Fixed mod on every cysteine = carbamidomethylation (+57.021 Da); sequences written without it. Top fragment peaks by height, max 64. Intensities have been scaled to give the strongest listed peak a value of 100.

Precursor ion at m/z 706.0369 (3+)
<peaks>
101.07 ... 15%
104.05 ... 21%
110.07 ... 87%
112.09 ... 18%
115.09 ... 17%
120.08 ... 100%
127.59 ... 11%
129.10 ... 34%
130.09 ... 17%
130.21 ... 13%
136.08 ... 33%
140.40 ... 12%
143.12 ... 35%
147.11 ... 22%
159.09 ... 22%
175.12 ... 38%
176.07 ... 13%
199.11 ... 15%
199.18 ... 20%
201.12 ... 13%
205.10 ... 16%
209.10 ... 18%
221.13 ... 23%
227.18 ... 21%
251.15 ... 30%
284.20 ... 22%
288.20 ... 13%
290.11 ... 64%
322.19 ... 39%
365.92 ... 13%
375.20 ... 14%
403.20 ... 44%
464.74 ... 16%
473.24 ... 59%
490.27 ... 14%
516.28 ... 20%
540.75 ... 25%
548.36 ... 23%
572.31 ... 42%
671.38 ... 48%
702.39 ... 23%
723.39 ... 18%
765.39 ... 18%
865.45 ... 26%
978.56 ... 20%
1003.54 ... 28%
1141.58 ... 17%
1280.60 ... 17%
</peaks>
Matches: {"[Formyl]-FNLLAHLADDLGHVVPNSR": "strong"}
Modifications: formylation on the N-terminus
Chemical formula: C94H146N28O28
Mass error: +1.3 ppm
Matched intensity: 58%
Cleavages seen: 11 of 18
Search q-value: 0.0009
Species: Homo sapiens
Neutral mass: 2115.089 Da
Order not fixed by the main ion series: H6-D10, G12-H13, P16-S18
Marked peaks:
* 110.07 = Imm-H
* 112.09 = Imm-R-NH3
* 120.08 = Imm-F
* 175.12 = y1
* 176.07 = b1
* 199.18 = internal LL-CO
* 209.10 = internal AH
* 227.18 = internal LL
* 251.15 = internal HL
* 290.11 = b2
* 322.19 = internal LAH
* 375.20 = a3
* 403.20 = b3
* 473.24 = y4
* 516.28 = b4
* 572.31 = y5
* 671.38 = y6
* 765.39 = y14++
* 865.45 = y8
* 978.56 = y9

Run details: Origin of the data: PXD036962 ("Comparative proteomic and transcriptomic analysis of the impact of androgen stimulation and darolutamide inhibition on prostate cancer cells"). Sample organism: Homo sapiens. Sample details: strain: VCaP; material: prostate cancer cell line. The digest was prepared with trypsin. Instrument and fragmentation method: Q Exactive Plus, HCD.